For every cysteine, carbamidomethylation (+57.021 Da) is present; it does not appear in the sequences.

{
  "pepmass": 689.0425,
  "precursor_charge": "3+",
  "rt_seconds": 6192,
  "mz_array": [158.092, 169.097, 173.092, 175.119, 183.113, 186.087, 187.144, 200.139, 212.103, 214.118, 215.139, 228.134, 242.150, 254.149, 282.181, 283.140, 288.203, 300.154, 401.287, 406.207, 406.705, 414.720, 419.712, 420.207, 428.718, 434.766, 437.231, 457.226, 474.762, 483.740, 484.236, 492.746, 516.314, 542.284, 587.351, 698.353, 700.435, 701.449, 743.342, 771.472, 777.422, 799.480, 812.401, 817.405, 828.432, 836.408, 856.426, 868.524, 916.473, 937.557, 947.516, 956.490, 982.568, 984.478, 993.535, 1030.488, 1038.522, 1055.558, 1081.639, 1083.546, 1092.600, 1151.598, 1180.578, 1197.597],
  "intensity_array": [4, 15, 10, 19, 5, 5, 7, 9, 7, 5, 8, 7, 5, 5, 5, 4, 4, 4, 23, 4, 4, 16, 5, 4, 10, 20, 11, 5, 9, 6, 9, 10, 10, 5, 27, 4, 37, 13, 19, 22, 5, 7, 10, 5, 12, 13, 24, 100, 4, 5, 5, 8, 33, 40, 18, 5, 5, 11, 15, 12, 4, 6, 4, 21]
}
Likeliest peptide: ATNGRENLQVNPALADLLR (99%)
PTMs: none | Elemental formula: C87H149N29O29 | Precursor mass error: -0.9 ppm | Backbone bonds with an ion: 13 of 18 | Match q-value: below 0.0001 | Measured neutral mass: 2064.106 Da | Order taken from the database: A1-T2, N3-N7
Identified fragments:
158.092,y1-17
169.097,int PA
173.092,b2
175.119,y1
200.139,int NL-28
212.103,int NP
214.118,int VN
228.134,int NL
242.150,int LQ
282.181,int PAL
283.140,int NPA
288.203,y2
300.154,int LAD
401.287,y3
419.712,b8-18^2
420.207,b8-17^2
428.718,b8^2
434.766,y8^2
483.740,b9-18^2
484.236,b9-17^2
492.746,b9^2
516.314,y4
542.284,b10^2
587.351,y5
700.435,y6
743.342,b7
771.472,y7
828.432,a8
856.426,b8
868.524,y8
956.490,a9
982.568,y9
984.478,b9
1055.558,a10
1081.639,y10
1083.546,b10
1180.578,b11-17
1197.597,b11

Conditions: Species listed for the study: Alteromonas macleodii and Ruegeria pomeroyi DSS-3. Conditions of this sample: strain: DSS-3; material: cells; medium: glucose + acetate. Cleavage enzyme: trypsin. Acquisition was done on Orbitrap Fusion.